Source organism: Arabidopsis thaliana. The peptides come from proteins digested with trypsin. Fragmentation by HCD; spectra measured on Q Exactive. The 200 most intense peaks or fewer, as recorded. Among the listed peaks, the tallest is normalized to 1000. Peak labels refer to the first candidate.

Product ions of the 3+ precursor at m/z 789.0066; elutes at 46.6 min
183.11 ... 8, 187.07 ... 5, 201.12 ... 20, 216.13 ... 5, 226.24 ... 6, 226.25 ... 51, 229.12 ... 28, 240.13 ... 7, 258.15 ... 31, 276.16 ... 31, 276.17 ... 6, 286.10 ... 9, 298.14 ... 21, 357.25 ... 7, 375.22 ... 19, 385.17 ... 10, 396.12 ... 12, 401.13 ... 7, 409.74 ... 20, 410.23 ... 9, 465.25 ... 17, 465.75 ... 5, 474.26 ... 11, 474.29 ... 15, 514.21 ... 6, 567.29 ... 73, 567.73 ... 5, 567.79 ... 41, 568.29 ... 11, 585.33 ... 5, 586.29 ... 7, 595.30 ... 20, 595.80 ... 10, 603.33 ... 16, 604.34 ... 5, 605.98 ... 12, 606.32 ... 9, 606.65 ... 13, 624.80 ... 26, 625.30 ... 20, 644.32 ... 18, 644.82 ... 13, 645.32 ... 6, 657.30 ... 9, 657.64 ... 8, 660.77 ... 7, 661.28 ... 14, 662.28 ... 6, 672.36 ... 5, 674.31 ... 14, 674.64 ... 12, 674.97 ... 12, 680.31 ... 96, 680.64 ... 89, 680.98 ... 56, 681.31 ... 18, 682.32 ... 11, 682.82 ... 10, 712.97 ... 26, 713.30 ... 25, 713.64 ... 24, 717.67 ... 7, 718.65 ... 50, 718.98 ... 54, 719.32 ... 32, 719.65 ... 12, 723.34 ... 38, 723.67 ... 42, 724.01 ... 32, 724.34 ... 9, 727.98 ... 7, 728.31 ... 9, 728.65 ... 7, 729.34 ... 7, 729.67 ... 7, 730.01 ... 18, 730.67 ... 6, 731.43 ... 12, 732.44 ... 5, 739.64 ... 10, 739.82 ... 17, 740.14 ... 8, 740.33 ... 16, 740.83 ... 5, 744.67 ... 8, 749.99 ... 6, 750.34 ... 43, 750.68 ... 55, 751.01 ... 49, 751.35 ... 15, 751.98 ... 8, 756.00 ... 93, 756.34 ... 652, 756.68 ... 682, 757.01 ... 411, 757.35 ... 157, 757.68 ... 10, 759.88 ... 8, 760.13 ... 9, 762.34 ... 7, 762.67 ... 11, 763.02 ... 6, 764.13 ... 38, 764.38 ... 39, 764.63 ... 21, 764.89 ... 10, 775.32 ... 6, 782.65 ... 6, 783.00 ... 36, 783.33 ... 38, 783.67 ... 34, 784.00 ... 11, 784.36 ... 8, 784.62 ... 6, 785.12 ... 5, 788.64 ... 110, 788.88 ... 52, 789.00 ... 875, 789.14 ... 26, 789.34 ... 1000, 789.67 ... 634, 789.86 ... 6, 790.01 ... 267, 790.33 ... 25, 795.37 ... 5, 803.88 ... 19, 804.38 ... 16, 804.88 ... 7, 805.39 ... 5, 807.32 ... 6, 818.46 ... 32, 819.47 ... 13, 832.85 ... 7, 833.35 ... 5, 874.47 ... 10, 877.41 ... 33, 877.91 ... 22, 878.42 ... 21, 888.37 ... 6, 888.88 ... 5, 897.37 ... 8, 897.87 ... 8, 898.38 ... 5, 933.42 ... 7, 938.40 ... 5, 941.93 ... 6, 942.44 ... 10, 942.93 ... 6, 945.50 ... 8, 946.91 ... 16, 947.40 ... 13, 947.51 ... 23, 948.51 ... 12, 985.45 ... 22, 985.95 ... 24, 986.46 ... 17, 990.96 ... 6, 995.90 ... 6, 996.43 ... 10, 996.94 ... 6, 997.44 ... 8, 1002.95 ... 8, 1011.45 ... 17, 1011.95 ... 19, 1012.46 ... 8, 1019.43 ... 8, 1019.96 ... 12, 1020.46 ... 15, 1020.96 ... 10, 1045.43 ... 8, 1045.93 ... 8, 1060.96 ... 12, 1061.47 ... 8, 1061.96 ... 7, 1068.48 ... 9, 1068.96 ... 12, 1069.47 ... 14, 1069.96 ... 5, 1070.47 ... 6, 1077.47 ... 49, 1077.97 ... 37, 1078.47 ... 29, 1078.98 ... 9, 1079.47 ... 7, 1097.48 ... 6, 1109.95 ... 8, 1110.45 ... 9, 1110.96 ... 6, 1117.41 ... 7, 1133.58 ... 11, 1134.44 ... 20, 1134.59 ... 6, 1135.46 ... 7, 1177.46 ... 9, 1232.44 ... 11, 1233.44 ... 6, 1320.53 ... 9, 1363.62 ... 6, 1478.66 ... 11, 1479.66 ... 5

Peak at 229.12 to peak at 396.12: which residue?
It works out to 167.00, which fits serine (S) with phosphorylation (residue mass 167.00).

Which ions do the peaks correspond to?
[(276.16, "y(2)"), (375.22, "y(3)"), (474.29, "y(4)"), (603.33, "y(5)"), (731.43, "y(6)"), (818.46, "y(7)"), (409.74, "y(7)++"), (947.51, "y(8)"), (474.26, "y(8)++"), (1133.58, "y(10)"), (567.29, "y(10)++"), (624.80, "y(11)++"), (1363.62, "y(12)"), (1478.66, "y(13)"), (739.82, "y(13)++"), (803.88, "y(14)++"), (877.41, "y(15)++"), (941.93, "y(16)++"), (985.45, "y(17)++"), (657.30, "y(17)+++"), (712.97, "y(18)+++"), (229.12, "b(2)"), (396.12, "b(3)"), (1117.41, "b(9)"), (1232.44, "b(10)"), (995.90, "b(17)++"), (1045.43, "b(18)++"), (1109.95, "b(19)++"), (258.15, "y(2)-H2O"), (585.33, "y(5)-H2O"), (465.25, "y(8)-H2O++"), (933.42, "y(16)-NH3++"), (1019.96, "y(18)-H3PO4++"), (1077.47, "y(19)-H3PO4++"), (298.14, "b(3)-H3PO4"), (385.17, "b(4)-H3PO4"), (514.21, "b(5)-H3PO4"), (661.28, "b(6)-H3PO4"), (1019.43, "b(9)-H3PO4"), (567.73, "b(10)-H3PO4++"), (1320.53, "b(12)-H3PO4"), (660.77, "b(12)-H3PO4++"), (832.85, "b(15)-H3PO4++"), (897.37, "b(16)-H3PO4++"), (946.91, "b(17)-H3PO4++"), (996.43, "b(18)-H3PO4++"), (1060.96, "b(19)-H3PO4++"), (201.12, "a(2)"), (756.34, "precursor-H3PO4+++"), (783.00, "precursor-H2O+++"), (789.00, "precursor+++"), (187.07, "GE internal"), (216.13, "SK internal"), (276.17, "FK internal"), (410.23, "y(7)++ M+1"), (465.75, "y(8)-H2O++ M+1"), (567.79, "y(10)++ M+1"), (568.29, "y(10)++ M+2"), (604.34, "y(5) M+1"), (625.30, "y(11)++ M+1"), (657.64, "y(17)+++ M+1"), (662.28, "b(6)-H3PO4 M+1"), (713.30, "y(18)+++ M+1"), (713.64, "y(18)+++ M+2"), (732.44, "y(6) M+1"), (740.33, "y(13)++ M+1"), (740.83, "y(13)++ M+2"), (756.68, "precursor-H3PO4+++ M+1"), (757.01, "precursor-H3PO4+++ M+2"), (757.35, "precursor-H3PO4+++ M+3"), (783.33, "precursor-H2O+++ M+1"), (783.67, "precursor-H2O+++ M+2"), (784.00, "precursor-H2O+++ M+3"), (789.34, "precursor+++ M+1"), (789.67, "precursor+++ M+2"), (790.01, "precursor+++ M+3"), (804.38, "y(14)++ M+1"), (804.88, "y(14)++ M+2"), (805.39, "y(14)++ M+3"), (819.47, "y(7) M+1"), (833.35, "b(15)-H3PO4++ M+1"), (877.91, "y(15)++ M+1"), (878.42, "y(15)++ M+2"), (897.87, "b(16)-H3PO4++ M+1"), (898.38, "b(16)-H3PO4++ M+2"), (942.44, "y(16)++ M+1"), (942.93, "y(16)++ M+2"), (947.40, "b(17)-H3PO4++ M+1"), (948.51, "y(8) M+1"), (985.95, "y(17)++ M+1"), (986.46, "y(17)++ M+2"), (1020.46, "y(18)-H3PO4++ M+1"), (1020.96, "y(18)-H3PO4++ M+2"), (1045.93, "b(18)++ M+1"), (1061.47, "b(19)-H3PO4++ M+1"), (1061.96, "b(19)-H3PO4++ M+2"), (1077.97, "y(19)-H3PO4++ M+1"), (1078.47, "y(19)-H3PO4++ M+2"), (1078.98, "y(19)-H3PO4++ M+3"), (1110.45, "b(19)++ M+1"), (1110.96, "b(19)++ M+2"), (1233.44, "b(10) M+1"), (1479.66, "y(13) M+1")]

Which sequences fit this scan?
LDS[Phospho]SEFKDDDGEESKEVVEK
Confidence: firm